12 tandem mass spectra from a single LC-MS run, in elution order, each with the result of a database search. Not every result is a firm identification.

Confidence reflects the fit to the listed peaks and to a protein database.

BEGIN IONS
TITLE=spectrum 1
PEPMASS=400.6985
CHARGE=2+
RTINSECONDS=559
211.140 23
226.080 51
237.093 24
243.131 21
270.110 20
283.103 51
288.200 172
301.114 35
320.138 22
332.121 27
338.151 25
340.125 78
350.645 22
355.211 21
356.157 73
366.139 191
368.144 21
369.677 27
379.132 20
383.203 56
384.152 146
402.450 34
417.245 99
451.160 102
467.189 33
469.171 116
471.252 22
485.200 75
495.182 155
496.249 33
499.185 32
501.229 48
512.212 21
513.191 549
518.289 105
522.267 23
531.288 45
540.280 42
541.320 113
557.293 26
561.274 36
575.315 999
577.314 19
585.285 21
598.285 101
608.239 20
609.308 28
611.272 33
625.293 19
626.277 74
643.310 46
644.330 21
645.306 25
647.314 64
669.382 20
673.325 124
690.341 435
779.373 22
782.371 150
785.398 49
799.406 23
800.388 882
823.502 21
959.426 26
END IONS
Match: unassigned

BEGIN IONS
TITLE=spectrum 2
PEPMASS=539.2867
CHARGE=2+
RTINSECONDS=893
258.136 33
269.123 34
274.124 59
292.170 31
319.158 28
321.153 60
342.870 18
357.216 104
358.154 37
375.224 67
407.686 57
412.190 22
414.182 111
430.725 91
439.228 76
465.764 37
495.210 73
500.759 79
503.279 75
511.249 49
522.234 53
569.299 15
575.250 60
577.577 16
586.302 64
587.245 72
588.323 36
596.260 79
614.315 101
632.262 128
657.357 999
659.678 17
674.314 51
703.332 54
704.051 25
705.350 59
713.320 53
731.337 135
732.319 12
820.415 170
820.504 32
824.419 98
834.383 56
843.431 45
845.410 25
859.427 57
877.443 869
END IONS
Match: SLGYAT(-h2o)QEVK
Chance of being right: 85%
Modifications: dehydration on T6 | Calculated monoisotopic mass: 1076.5502 Da
Peak annotations: 357.22 -> y3-18, 375.22 -> y3, 439.23 -> y8^2, 503.28 -> y4, 569.30 -> y5-17, 657.36 -> y6, 703.33 -> b7, 820.42 -> y7, 859.43 -> y8-18, 877.44 -> y8

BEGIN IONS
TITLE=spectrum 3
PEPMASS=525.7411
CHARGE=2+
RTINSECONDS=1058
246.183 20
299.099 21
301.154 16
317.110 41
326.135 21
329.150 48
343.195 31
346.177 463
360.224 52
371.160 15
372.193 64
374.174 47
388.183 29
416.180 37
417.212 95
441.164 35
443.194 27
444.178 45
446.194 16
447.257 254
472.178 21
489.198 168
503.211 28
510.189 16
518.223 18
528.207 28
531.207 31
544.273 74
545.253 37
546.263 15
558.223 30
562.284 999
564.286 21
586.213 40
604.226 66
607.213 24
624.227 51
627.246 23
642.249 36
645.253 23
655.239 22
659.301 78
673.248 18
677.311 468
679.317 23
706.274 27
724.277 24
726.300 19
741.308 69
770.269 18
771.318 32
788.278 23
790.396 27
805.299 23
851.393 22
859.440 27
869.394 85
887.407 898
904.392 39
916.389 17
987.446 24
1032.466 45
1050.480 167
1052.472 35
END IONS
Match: YN(-nh3)IDDSNVK
Chance of being right: 75%
Peak annotations: 246.18 -> y2, 299.10 -> internal DSN-18, 317.11 -> internal DSN, 326.14 -> internal N(-nh3)ID, 343.20 -> y3-17, 346.18 -> a3, 360.22 -> y3, 374.17 -> b3, 416.18 -> internal DSNV, 441.16 -> internal N(-nh3)IDD, 447.26 -> y4, 472.18 -> b4-17, 489.20 -> b4, 544.27 -> y5-18, 545.25 -> y5-17, 562.28 -> y5, 586.21 -> b5-18, 604.23 -> b5, 659.30 -> y6-18, 673.25 -> b6-18, 677.31 -> y6, 788.28 -> b7-17, 790.40 -> y7, 805.30 -> b7, 869.39 -> y8-18, 887.41 -> y8, 1050.48 -> parent

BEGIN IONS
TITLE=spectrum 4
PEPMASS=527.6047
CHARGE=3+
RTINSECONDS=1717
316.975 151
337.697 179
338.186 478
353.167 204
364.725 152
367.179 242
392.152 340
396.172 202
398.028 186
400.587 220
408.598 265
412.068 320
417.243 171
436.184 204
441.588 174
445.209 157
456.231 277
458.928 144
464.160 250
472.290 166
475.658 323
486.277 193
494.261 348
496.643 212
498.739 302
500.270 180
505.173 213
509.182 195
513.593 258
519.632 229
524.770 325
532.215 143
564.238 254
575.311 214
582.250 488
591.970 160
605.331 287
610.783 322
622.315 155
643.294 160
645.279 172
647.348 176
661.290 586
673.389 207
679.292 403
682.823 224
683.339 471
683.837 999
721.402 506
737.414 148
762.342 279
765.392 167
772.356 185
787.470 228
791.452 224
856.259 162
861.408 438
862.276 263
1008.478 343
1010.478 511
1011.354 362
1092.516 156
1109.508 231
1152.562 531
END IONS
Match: TIKETFVT(-h2o)PEDYR
Chance of being right: 65%
Alternative assignments: TIKETFVTPE(-h2o)DYR - 10%; TIKETFVTPED(-h2o)YR - 10%
Peak annotations (best match): 338.19 -> y2, 436.18 -> y3-17, 500.27 -> b9^2, 564.24 -> y4-18, 582.25 -> y4, 610.78 -> y10-18^2, 622.32 -> b11^2, 661.29 -> y5-18, 679.29 -> y5, 683.84 -> y11^2, 762.34 -> y6, 861.41 -> y7, 1008.48 -> y8, 1092.52 -> y9-17, 1109.51 -> y9

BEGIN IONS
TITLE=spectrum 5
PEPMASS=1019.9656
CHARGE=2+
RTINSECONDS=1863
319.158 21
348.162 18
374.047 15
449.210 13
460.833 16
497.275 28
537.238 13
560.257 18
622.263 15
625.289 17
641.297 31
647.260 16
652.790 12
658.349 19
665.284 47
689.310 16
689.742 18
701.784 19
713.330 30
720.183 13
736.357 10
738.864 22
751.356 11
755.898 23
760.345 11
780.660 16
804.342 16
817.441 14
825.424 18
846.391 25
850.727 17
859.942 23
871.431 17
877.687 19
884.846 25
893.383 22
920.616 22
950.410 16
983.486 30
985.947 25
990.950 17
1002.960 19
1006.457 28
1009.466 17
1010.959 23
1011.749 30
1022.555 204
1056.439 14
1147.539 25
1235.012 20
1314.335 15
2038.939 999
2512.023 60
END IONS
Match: AFESETIDYGTIAHNADGK
Chance of being right: 90%
Modifications: none | Calculated monoisotopic mass: 2037.9280 Da | Specificity: one end was not made by the enzyme
Peak annotations: 319.16 -> y3, 348.16 -> b3, 641.30 -> y6, 647.26 -> b6-18, 665.28 -> b6, 760.35 -> b7-18, 825.42 -> y8, 846.39 -> y16^2, 893.38 -> b8, 983.49 -> y10, 1010.96 -> parent-18^2, 1056.44 -> b9

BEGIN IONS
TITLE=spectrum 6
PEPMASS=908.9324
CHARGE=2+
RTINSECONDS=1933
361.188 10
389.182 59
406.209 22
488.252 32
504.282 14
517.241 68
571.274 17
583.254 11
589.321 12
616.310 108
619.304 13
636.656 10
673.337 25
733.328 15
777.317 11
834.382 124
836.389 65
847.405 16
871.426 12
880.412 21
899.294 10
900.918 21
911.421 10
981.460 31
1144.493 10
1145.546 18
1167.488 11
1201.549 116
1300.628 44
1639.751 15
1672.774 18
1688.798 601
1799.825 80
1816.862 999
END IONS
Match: GAPYQVGYFTNDSQAAK
Chance of being right: 99%
Modifications: none | Calculated monoisotopic mass: 1815.8428 Da | Specificity: one end was not made by the enzyme
Peak annotations: 361.19 -> a4, 389.18 -> b4, 488.25 -> internal PYQV, 504.28 -> y5, 517.24 -> b5, 616.31 -> b6, 619.30 -> y6, 673.34 -> b7, 834.38 -> y8, 836.39 -> b8, 871.43 -> y16-18^2, 880.41 -> y16^2, 981.46 -> y9, 1201.55 -> y11, 1300.63 -> y12, 1688.80 -> y15, 1816.86 -> parent

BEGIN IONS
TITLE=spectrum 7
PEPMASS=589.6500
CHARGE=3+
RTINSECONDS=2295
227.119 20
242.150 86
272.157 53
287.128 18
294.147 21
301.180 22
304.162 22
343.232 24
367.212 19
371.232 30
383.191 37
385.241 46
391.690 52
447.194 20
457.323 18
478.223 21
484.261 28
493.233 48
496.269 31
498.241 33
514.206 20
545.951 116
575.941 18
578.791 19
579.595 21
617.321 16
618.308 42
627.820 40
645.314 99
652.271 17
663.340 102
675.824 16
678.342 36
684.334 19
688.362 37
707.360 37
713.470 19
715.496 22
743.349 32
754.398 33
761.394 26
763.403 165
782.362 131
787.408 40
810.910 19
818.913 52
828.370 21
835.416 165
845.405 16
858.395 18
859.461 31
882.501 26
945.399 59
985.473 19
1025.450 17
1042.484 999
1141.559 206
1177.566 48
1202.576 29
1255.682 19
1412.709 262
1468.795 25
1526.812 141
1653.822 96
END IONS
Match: IQISALVPYHFH(cam)ER
Chance of being right: 75%
Peak annotations: 242.15 -> b2, 304.16 -> y2, 371.23 -> internal SALV, 391.69 -> y5^2, 496.27 -> b5-17, 498.24 -> y3, 627.82 -> y9^2, 645.31 -> y4, 663.34 -> y10^2, 754.40 -> y12-18^2, 763.40 -> y12^2, 782.36 -> y5, 818.91 -> y13-17^2, 1025.45 -> y7-17, 1042.48 -> y7, 1141.56 -> y8, 1412.71 -> y11, 1653.82 -> y13

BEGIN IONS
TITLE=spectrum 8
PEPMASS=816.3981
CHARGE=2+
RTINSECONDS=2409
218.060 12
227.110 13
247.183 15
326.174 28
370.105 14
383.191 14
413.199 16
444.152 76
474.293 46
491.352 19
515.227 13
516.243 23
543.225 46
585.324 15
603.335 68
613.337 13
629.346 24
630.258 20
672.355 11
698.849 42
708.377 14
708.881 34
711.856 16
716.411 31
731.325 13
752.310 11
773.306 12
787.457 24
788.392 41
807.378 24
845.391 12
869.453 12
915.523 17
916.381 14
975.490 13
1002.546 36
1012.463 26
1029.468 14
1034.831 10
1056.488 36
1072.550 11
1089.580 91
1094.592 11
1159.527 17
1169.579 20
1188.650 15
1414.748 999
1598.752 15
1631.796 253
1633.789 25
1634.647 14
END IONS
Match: GC(cam)PEVSSQALEDLKV
Chance of being right: 99%
Modifications: carbamidomethylation on C2 | Calculated monoisotopic mass: 1630.7872 Da | Specificity: one end was not made by the enzyme
Peak annotations: 218.06 -> b2, 326.17 -> internal PEV, 444.15 -> b4, 474.29 -> y4, 515.23 -> a5, 543.23 -> b5, 585.32 -> y5-18, 603.34 -> y5, 630.26 -> b6, 716.41 -> y6, 787.46 -> y7, 915.52 -> y8, 916.38 -> b9, 1002.55 -> y9, 1029.47 -> b10, 1072.55 -> y10-17, 1089.58 -> y10, 1188.65 -> y11, 1414.75 -> y13, 1631.80 -> parent

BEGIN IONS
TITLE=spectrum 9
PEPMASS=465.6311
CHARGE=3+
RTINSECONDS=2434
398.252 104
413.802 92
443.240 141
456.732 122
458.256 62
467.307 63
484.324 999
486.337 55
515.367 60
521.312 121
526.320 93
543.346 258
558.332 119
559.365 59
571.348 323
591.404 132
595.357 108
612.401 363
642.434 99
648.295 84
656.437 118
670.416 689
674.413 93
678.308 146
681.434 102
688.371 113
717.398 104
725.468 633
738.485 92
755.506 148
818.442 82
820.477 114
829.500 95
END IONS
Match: KTDLIVIQPLVR
Chance of being right: 80%
Peak annotations: 458.26 -> b4, 484.32 -> y4, 571.35 -> b5, 595.36 -> y5-17, 670.42 -> b6, 725.47 -> y6

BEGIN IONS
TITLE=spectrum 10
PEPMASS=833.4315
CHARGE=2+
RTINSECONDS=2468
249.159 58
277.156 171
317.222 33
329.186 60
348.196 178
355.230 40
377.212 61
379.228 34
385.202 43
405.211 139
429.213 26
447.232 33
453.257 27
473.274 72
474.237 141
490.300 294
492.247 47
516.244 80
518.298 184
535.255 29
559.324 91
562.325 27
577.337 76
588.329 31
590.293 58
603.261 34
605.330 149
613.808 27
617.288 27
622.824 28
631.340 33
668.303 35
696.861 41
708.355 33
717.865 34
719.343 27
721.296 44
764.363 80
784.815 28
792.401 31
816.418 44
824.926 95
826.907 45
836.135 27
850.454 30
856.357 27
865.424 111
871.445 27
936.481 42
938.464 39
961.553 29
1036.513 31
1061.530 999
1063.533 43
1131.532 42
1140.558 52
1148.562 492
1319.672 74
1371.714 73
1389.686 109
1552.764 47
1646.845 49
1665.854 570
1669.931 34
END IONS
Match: LYAGLSPVTFTSAD(-h2o)NK
Chance of being right: 70%
Alternative assignments: LYAGLSPVTFTS(-h2o)ADNK - 15%
Peak annotations (best match): 249.16 -> a2, 277.16 -> b2, 329.19 -> internal AGLS, 348.20 -> b3, 405.21 -> b4, 429.21 -> y4, 516.24 -> y5, 518.30 -> b5, 577.34 -> a6, 605.33 -> b6, 617.29 -> y6, 764.36 -> y7, 824.93 -> parent-17^2, 1061.53 -> y10, 1131.53 -> y11-17, 1148.56 -> y11, 1371.71 -> y14-18, 1389.69 -> y14, 1552.76 -> y15, 1665.85 -> parent

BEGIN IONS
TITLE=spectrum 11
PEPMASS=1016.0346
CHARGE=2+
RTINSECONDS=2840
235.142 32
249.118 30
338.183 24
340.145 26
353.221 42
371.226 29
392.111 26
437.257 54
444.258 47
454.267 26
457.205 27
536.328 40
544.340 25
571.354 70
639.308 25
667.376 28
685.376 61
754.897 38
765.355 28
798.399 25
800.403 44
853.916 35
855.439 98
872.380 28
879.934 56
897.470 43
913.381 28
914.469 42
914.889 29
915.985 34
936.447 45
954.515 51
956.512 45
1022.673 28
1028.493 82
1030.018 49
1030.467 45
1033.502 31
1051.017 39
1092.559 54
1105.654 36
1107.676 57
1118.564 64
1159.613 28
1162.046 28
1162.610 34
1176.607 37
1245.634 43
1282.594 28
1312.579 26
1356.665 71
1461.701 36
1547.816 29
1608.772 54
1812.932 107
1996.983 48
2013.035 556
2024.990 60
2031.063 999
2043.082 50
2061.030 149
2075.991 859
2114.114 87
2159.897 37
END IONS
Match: VTLGTVNTQYVFN(deam)GVVYR
Chance of being right: 95%
Modifications: deamidation on N13 | Calculated monoisotopic mass: 2030.0473 Da
Peak annotations: 338.18 -> y2, 353.22 -> b4-18, 371.23 -> b4, 437.26 -> y3, 454.27 -> b5-18, 536.33 -> y4, 571.35 -> b6, 667.38 -> b7-18, 685.38 -> b7, 855.44 -> y7, 897.47 -> b9-17, 915.99 -> y16^2, 954.52 -> y8, 1159.61 -> b11-17, 1176.61 -> b11, 1245.63 -> y10, 1812.93 -> y16-18, 2031.06 -> parent

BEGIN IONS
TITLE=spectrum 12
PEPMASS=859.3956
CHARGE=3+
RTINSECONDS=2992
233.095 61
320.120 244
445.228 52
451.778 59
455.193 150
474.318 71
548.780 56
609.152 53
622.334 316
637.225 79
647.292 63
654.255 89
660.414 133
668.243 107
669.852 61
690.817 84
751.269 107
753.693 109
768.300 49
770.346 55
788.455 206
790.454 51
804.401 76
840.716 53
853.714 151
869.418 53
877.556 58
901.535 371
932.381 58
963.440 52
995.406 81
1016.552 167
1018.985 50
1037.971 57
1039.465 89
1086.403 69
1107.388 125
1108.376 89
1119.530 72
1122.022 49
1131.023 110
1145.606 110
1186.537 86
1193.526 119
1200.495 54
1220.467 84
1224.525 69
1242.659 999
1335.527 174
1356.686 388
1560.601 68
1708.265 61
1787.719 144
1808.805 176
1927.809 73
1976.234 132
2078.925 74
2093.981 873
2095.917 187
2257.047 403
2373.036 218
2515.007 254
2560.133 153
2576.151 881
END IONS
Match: GFDYGNNAMDINPEDIESVNVLK plus a sodium ion in place of a proton (+21.982 Da), site not determined
Chance of being right: 90%
Peak annotations: 320.12 -> b3, 637.23 -> b6-17, 654.26 -> b6, 669.85 -> y12-18^2, 751.27 -> b7-17, 768.30 -> b7, 788.46 -> y7, 853.71 -> parent-17^3, 869.42 -> y15^2, 901.54 -> y8, 1016.55 -> y9, 1018.99 -> y18^2, 1107.39 -> b10, 1145.61 -> y10, 1186.54 -> y21^2, 1220.47 -> b11, 1242.66 -> y11, 1356.69 -> y12, 1560.60 -> b14, 2093.98 -> y19, 2257.05 -> y20, 2576.15 -> parent

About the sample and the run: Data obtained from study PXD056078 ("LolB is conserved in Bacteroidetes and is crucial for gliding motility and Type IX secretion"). Sampled organism(s): Flavobacterium johnsoniae. Outer membrane fractions of Flavobacterium johnsoniae wild type and lolA1 or lolB1 deletion strains grown in rich CYE medium were compared by label-free proteomics. The aim was to see which outer membrane proteins and lipoproteins, especially gliding and Type IX secretion components, depend on LolA1 and LolB1. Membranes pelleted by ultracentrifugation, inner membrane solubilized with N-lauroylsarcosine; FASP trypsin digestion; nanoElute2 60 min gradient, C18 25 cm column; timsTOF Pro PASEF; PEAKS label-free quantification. The digestion used trypsin. Which instrument? timsTOF Pro.